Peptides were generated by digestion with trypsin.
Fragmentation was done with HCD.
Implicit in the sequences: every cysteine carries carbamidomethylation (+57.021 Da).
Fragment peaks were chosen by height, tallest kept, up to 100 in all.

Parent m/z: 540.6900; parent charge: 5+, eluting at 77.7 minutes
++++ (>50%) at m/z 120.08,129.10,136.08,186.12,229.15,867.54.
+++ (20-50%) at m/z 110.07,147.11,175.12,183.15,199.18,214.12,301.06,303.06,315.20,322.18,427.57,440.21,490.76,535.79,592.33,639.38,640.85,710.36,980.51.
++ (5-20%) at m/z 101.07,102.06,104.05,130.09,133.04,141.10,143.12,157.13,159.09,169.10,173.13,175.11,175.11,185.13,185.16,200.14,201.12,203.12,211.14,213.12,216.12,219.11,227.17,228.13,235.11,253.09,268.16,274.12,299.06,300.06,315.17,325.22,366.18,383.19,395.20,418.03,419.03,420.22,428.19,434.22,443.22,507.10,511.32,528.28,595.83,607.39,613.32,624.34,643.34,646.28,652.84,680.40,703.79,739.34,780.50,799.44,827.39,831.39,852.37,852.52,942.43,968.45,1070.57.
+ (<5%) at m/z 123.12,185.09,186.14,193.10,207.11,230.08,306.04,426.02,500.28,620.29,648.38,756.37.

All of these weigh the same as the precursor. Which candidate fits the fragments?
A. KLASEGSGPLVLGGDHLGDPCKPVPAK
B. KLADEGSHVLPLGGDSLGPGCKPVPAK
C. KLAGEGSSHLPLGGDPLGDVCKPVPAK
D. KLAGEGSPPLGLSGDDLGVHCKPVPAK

KLAGEGSSHLPLGGDPLGDVCKPVPAK, option C. Number of matched b and y ions: 4 for A, 4 for B, 18 for C and 7 for D.

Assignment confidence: 99%
Peak assignments:
147.11 y_1
315.20 y_3
511.32 y_5
799.44 y_7
1070.57 y_10
535.79 y_10++
592.33 y_11++
640.85 y_12++
427.57 y_12+++
643.34 b_7
322.18 b_7++
434.22 b_9++
980.51 b_10
490.76 b_10++
595.83 b_12++
624.34 b_13++
652.84 b_14++
710.36 b_15++
129.10 y_1-H2O
130.09 y_1-NH3
200.14 y_2-H2O
201.12 y_2-NH3
228.13 int. LGG
230.08 int. GGD
268.16 int. PLG
325.22 int. KPV
383.19 int. GDPL
440.21 int. PLGGD
102.06 imm E
110.07 imm H
133.04 imm C(cam)